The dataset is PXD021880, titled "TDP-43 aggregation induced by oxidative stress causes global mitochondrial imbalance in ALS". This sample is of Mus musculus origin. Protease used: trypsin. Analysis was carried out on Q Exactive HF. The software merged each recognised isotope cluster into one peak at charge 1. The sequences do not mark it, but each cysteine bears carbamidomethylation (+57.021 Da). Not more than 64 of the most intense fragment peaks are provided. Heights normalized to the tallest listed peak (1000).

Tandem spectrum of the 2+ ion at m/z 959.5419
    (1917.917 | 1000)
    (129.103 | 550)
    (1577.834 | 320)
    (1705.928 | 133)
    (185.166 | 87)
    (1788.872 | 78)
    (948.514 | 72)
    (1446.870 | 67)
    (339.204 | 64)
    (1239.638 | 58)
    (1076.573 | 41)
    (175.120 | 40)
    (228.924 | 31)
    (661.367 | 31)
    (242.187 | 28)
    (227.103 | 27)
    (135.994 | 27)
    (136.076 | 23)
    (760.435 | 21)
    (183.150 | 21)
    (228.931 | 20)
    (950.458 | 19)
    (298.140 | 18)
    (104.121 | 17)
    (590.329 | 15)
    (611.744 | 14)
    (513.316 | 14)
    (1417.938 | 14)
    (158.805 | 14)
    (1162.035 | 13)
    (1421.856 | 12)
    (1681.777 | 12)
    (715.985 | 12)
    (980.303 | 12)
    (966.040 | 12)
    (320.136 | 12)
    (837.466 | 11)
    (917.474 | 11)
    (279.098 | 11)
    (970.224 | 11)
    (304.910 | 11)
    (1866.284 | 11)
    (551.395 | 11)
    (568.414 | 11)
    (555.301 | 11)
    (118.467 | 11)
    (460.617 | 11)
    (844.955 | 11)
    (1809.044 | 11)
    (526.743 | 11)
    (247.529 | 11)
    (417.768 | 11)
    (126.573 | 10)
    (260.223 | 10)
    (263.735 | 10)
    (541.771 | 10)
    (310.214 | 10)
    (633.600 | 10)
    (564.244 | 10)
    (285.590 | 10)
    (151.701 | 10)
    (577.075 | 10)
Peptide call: VIKPLQYQSTVASGTVAR
Match probability: 99%
Formula: C85H144N24O26 | Precursor error: +0.5 ppm | Matched intensity: 29% | Cleavages seen: 10 of 17 | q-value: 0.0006 | Protein: Nucleolar GTP-binding protein 2 (Gnl2, Q99LH1) | Position in protein: 56-73 | Protein's organism: Mus musculus | Measured neutral mass: 1917.069 Da
Identified fragments:
    (1917.917 | 1000) [?]
    (129.103 | 550) [?]
    (1577.834 | 320) [y15]
    (1705.928 | 133) [y16]
    (185.166 | 87) [a2]
    (1788.872 | 78) [?]
    (948.514 | 72) [y10]
    (1446.870 | 67) [?]
    (339.204 | 64) [int. PLQ]
    (1239.638 | 58) [y12]
    (1076.573 | 41) [y11]
    (175.120 | 40) [y1]
    (228.924 | 31) [?]
    (661.367 | 31) [y7]
    (242.187 | 28) [?]
    (227.103 | 27) [?]
    (135.994 | 27) [?]
    (136.076 | 23) [imm. Y]
    (760.435 | 21) [y8]
    (183.150 | 21) [?]
    (228.931 | 20) [?]
    (950.458 | 19) [?]
    (298.140 | 18) [?]
    (104.121 | 17) [?]
    (590.329 | 15) [y6]
    (611.744 | 14) [?]
    (513.316 | 14) [?]
    (1417.938 | 14) [?]
    (158.805 | 14) [?]
    (1162.035 | 13) [?]
    (1421.856 | 12) [?]
    (1681.777 | 12) [?]
    (715.985 | 12) [?]
    (980.303 | 12) [?]
    (966.040 | 12) [?]
    (320.136 | 12) [?]
    (837.466 | 11) [?]
    (917.474 | 11) [?]
    (279.098 | 11) [?]
    (970.224 | 11) [?]
    (304.910 | 11) [?]
    (1866.284 | 11) [?]
    (551.395 | 11) [b5]
    (568.414 | 11) [?]
    (555.301 | 11) [?]
    (118.467 | 11) [?]
    (460.617 | 11) [?]
    (844.955 | 11) [y16-NH3++]
    (1809.044 | 11) [?]
    (526.743 | 11) [?]
    (247.529 | 11) [?]
    (417.768 | 11) [?]
    (126.573 | 10) [?]
    (260.223 | 10) [?]
    (263.735 | 10) [?]
    (541.771 | 10) [?]
    (310.214 | 10) [?]
    (633.600 | 10) [?]
    (564.244 | 10) [?]
    (285.590 | 10) [?]
    (151.701 | 10) [?]
    (577.075 | 10) [?]